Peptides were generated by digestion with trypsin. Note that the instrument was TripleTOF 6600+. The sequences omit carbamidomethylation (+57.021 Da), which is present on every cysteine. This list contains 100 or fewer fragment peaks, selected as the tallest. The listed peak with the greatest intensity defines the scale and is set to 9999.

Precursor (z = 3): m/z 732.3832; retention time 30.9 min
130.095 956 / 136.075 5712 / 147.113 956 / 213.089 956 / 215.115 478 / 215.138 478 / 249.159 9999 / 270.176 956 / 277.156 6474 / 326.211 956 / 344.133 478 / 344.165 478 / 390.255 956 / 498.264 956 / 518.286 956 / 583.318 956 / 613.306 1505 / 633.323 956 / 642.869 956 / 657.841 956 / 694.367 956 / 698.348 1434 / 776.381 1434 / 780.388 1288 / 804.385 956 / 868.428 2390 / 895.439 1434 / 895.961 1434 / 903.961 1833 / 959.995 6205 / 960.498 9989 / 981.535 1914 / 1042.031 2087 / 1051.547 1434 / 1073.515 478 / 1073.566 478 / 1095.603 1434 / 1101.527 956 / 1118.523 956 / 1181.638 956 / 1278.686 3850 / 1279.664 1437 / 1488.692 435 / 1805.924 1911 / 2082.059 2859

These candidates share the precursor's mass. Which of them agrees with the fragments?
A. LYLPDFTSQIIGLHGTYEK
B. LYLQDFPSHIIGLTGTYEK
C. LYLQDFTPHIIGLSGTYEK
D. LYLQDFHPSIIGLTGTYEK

Answer: D

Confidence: 0.99
Fragment annotation:
249.159: a2
960.498: b17^2
277.156: b2
959.995: y17^2
136.075: Y immonium
1278.686: y12
2082.059: y18
868.428: y8
981.535: y9
1805.924: y16
698.348: y6
780.388: b6
147.113: y1
633.323: b5
1101.527: b9
1181.638: y11
215.138: internal LT